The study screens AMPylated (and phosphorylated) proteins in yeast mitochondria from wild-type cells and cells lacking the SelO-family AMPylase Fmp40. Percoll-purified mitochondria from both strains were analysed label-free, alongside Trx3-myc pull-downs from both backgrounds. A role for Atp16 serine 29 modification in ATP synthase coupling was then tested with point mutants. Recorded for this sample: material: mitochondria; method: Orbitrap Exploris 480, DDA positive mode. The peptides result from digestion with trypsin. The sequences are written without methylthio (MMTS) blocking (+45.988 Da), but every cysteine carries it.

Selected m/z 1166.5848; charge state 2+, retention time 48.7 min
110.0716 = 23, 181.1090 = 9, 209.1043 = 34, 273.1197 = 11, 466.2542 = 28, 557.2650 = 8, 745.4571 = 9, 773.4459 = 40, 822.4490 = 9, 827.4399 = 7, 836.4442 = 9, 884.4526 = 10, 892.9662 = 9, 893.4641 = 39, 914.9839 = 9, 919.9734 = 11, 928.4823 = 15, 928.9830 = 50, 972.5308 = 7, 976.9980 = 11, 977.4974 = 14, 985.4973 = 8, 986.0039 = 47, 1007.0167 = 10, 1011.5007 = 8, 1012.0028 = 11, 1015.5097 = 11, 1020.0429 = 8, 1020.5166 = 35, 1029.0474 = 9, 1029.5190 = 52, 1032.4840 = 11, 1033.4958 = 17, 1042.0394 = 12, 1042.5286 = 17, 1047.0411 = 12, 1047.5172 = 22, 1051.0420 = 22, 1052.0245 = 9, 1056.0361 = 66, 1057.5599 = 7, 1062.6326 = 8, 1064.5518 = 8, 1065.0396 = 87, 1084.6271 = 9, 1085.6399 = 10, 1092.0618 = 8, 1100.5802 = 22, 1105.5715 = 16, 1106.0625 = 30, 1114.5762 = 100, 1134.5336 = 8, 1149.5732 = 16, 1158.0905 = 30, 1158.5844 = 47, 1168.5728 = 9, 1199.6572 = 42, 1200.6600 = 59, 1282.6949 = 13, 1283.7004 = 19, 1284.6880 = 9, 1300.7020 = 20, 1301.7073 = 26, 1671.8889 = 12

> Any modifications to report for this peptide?
None to report.

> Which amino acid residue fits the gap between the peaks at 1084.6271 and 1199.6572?
The residue mass of aspartate (D) is 115.0269, which matches the gap of 115.0301.

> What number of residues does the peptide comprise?
Length: 22 residues.

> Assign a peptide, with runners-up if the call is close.
HATRPPLPTLDTPSWNANSAVS (99%)

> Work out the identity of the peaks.
1056.0361 is b20-NH3^2; 1200.6600 is b11 iso1; 1158.5844 is precursor-NH3^2 iso1; 1199.6572 is b11; 773.4459 is b7; 1020.5166 is b19-NH3^2; 209.1043 is b2; 1158.0905 is precursor-NH3^2; 466.2542 is b4; 1301.7073 is b12 iso1; 110.0716 is immonium H; 1300.7020 is b12; 1283.7004 is b12-H2O iso1; 1105.5715 is b21-NH3^2; 928.4823 is b17^2; 977.4974 is b18-NH3^2 iso1; 1282.6949 is b12-H2O; 1032.4840 is y10; 273.1197 is int ANS; 1012.0028 is y19^2; 919.9734 is b17-NH3^2; 976.9980 is b18-NH3^2; 1085.6399 is b10 iso1; 884.4526 is b16-NH3^2; 892.9662 is b16^2; 1084.6271 is b10; 181.1090 is a2; 1064.5518 is b20^2; 985.4973 is b18^2

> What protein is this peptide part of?
Acetolactate synthase small subunit, mitochondrial (ILV6, P25605), residues 40 to 61.